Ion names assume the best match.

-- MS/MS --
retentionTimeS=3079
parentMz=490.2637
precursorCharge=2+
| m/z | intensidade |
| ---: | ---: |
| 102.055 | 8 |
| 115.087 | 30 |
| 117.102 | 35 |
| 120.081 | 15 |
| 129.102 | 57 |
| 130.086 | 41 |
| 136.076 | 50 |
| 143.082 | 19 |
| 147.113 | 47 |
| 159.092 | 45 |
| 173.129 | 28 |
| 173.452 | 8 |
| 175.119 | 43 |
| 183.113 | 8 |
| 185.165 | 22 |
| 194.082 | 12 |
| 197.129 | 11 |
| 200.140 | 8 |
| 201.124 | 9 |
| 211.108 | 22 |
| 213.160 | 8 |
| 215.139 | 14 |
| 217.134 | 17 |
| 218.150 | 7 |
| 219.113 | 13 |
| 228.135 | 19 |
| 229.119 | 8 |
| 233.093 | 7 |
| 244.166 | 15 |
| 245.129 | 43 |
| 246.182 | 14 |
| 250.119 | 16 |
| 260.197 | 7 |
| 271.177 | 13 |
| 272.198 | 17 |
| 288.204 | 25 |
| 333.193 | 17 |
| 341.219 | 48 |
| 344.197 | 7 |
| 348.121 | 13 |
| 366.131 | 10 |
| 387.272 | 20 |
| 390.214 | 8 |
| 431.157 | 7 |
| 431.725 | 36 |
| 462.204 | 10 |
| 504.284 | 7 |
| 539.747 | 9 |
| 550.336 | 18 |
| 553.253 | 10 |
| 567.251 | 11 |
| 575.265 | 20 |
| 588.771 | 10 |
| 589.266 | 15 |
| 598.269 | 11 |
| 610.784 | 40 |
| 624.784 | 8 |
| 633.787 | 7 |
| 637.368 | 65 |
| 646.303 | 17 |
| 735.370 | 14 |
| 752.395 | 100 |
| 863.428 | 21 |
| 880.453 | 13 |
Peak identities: 175.119 -> y1 | 288.204 -> y2 | 387.272 -> y3 | 550.336 -> y4 | 637.368 -> y5 | 752.395 -> y6 | 880.453 -> y7 | 228.135 -> b2 | 271.177 -> y2-NH3 | 735.370 -> y6-NH3 | 863.428 -> y7-NH3 | 431.725 -> y7-H2O++ | 211.108 -> b2-NH3 | 200.140 -> a2 | 348.121 -> int(DSY-H2O) | 366.131 -> int(DSY) | 136.076 -> immonium Y
Call: VQDSYVLR - almost certain
PTMs: none
Elemental formula: C43H70N12O14
Calculated monoisotopic mass: 978.5134 Da
Matched intensity: 37%
Cleavages seen: 7 of 7
Species: Fusobacterium nucleatum

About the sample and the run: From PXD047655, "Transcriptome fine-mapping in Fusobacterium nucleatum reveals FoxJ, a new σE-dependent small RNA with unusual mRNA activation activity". Species: Fusobacterium nucleatum subsp. nucleatum ATCC 23726. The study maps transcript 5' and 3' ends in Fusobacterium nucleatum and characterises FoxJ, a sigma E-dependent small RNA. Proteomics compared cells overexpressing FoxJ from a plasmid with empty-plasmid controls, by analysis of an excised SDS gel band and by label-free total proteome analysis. Recorded for this sample: strain: ATCC 23726; material: cells; genome: NZ_CP028109.1. The peptides come from proteins digested with trypsin. Data were collected with HCD fragmentation on Orbitrap Fusion.